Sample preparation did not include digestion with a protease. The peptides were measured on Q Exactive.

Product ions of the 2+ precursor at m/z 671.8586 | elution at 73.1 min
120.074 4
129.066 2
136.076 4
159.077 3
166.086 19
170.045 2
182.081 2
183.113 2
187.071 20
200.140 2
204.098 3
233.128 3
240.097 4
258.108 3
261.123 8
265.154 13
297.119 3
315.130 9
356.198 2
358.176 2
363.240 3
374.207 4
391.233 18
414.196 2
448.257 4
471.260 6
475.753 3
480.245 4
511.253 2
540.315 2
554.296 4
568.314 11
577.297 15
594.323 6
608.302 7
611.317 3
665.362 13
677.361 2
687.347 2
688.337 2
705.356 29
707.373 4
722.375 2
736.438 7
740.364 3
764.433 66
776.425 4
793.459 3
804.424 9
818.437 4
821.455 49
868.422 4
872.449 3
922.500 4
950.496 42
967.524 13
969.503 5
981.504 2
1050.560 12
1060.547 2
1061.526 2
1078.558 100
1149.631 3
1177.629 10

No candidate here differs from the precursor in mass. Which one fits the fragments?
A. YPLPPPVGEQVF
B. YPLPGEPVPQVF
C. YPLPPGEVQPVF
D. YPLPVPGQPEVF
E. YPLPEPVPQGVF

A, namely YPLPPPVGEQVF. Matched fragment ions of the b and y series: 14 for A, 10 for B, 11 for C, 9 for D and 9 for E.

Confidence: very likely, 90%
Next best: PYLPPPVGEQVF (long shot, 10%)
Fragment ions, taking the likeliest candidate: 136.076 immonium Y | 159.077 int. GE-CO | 166.086 y1 | 187.071 int. GE | 233.128 a2 | 240.097 int. EQ-H2O | 258.108 int. EQ | 261.123 b2 | 265.154 y2 | 297.119 int. GEQ-H2O | 315.130 int. GEQ | 356.198 b3-H2O | 374.207 b3 | 391.233 int. PPPV | 414.196 int. VGEQ | 448.257 int. PPPVG | 471.260 b4 | 480.245 int. PPVGE | 511.253 int. PVGEQ | 540.315 a5 | 568.314 b5 | 577.297 int. PPPVGE | 608.302 int. PPVGEQ | 665.362 b6 | 736.438 a7 | 764.433 b7 | 793.459 a8 | 821.455 b8 | 872.449 y8 | 922.500 a9 | 950.496 b9 | 969.503 y9 | 1050.560 a10 | 1060.547 b10-H2O | 1061.526 b10-NH3 | 1078.558 b10 | 1149.631 a11 | 1177.629 b11